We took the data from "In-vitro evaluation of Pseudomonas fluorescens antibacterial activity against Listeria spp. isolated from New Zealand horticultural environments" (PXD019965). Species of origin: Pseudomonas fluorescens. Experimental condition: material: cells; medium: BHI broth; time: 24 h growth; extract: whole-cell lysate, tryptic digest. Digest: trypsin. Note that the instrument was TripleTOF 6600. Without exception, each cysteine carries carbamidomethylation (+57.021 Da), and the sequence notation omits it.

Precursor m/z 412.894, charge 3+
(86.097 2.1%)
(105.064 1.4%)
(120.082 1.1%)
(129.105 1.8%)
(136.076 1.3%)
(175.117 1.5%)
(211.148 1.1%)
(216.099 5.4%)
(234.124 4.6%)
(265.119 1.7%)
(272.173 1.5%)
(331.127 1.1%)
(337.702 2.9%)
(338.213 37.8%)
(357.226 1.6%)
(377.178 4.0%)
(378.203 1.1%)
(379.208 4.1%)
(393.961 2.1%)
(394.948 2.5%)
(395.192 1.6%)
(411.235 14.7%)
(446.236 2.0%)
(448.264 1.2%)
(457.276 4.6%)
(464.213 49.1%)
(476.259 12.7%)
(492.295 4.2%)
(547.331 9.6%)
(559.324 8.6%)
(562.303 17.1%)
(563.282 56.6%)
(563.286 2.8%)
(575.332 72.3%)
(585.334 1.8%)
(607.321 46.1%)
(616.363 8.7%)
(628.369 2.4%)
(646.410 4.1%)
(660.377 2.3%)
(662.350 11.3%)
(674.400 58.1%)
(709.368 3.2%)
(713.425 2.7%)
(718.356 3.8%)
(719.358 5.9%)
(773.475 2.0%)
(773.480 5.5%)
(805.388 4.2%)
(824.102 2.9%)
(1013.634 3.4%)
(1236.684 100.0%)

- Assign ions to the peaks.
  175.117 y1; 377.178 y3; 464.213 y4; 563.282 y5; 662.350 y6; 476.259 b4; 575.332 b5; 674.400 b6; 337.702 b6++; 773.475 b7; 646.410 a6; 136.076 immonium Y

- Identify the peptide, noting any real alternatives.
  1. RVGYVVVSSDR (confidence 99%)

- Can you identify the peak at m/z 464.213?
  The signal at m/z 464.213 corresponds to y4, namely the last 4 residues (SSDR), charge 1+.

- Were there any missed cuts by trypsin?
  The chain stayed uncut after R1, which makes 1.

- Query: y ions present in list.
  y1, y3, y4, y5 and y6.

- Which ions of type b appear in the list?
  b4, b5, b6 and b7.